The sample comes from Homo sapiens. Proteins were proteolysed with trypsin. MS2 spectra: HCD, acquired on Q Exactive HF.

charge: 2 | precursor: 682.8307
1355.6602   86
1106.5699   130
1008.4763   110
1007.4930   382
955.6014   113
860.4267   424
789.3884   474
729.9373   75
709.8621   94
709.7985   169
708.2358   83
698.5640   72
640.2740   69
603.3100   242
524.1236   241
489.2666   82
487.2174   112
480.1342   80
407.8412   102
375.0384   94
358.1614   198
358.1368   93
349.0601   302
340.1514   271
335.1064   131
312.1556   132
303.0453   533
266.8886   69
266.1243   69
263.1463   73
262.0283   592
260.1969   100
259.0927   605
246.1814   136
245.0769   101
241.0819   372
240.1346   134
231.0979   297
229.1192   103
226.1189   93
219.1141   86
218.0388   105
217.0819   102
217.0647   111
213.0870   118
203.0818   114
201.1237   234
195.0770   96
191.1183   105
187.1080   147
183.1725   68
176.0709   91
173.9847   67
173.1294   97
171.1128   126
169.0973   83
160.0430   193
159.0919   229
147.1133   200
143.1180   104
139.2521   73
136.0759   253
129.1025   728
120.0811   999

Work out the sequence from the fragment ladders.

A precursor at m/z 682.8307 with charge 2+ means a neutral mass of 1363.647 Da.

y series from the C-terminal end, starting value H2O + H+ (19.018):
y1 147.1133: +128.0955 = K
y2 246.1814: +99.0681 = V
y4 489.2666: +243.0852 = perhaps D + Q, or E + N, or G + W (order unknown)
y5 603.3100: +114.0434 = N
y6 789.3884: +186.0784 = W
y7 860.4267: +71.0383 = A
y8 1007.4930: +147.0663 = F
y9 1106.5699: +99.0769 = V
The whole peptide (MH+) lies 258.08 above the last y ion, matching a mass that would fit E + E

b ions read from the N-terminal end; the starting point is a proton (1.007):
b2 259.0927: +258.0854 = a mass that would fit E + E
b3 358.1614: +99.0687 = V

What the steps support is <258.0854>VFAWN<243.0852>VK; they leave the rest open.

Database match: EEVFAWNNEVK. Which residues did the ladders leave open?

258.0854: EE, 258.085 by calculation
243.0852: NE, 243.086 by calculation
Calculated mass 1363.641 Da; observed 1363.647 Da.

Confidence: 0.99
Marked peaks: 147.1133 = y1; 246.1814 = y2; 489.2666 = y4; 603.3100 = y5; 789.3884 = y6; 860.4267 = y7; 1007.4930 = y8; 1106.5699 = y9; 259.0927 = b2; 358.1614 = b3; 129.1025 = y1-18; 241.0819 = b2-18; 340.1514 = b3-18; 487.2174 = b4-18; 231.0979 = a2; 191.1183 = int(FA-28); 201.1237 = int(EV-28); 219.1141 = int(FA); 229.1192 = int(EV); 358.1368 = int(NNE); 120.0811 = immonium F; 159.0919 = immonium W